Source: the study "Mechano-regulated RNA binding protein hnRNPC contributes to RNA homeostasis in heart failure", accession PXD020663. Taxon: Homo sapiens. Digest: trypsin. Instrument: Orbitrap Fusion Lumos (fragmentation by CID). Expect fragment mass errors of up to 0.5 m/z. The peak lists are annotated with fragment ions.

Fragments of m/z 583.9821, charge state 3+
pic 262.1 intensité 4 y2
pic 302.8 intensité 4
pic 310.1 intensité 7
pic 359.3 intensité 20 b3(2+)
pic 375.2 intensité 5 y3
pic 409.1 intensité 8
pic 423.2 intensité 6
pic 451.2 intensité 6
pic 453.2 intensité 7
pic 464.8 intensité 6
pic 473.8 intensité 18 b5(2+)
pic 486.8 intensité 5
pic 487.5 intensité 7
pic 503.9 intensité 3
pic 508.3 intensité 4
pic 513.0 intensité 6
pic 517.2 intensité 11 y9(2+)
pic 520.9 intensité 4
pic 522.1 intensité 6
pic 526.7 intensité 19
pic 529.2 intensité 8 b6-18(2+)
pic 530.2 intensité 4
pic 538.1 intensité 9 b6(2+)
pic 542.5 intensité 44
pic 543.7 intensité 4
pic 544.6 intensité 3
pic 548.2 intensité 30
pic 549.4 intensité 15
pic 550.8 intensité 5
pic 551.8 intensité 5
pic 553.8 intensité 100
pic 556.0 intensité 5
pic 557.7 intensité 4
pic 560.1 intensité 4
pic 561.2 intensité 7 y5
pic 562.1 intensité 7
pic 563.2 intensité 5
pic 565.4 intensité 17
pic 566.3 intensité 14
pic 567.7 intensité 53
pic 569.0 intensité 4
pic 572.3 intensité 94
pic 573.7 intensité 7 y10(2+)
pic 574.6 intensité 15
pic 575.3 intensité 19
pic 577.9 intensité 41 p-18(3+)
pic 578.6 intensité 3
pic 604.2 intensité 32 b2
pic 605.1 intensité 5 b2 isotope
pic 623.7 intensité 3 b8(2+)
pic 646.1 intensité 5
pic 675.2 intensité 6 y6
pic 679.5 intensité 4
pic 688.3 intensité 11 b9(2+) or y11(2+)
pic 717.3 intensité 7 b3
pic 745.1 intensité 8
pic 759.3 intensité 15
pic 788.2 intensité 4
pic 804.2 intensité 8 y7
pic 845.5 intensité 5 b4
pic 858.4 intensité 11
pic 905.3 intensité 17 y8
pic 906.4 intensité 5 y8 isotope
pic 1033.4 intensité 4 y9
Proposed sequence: [+304.2071]-AK[+100.0160]LQTENGELSR - 0.60; anything else - 0.40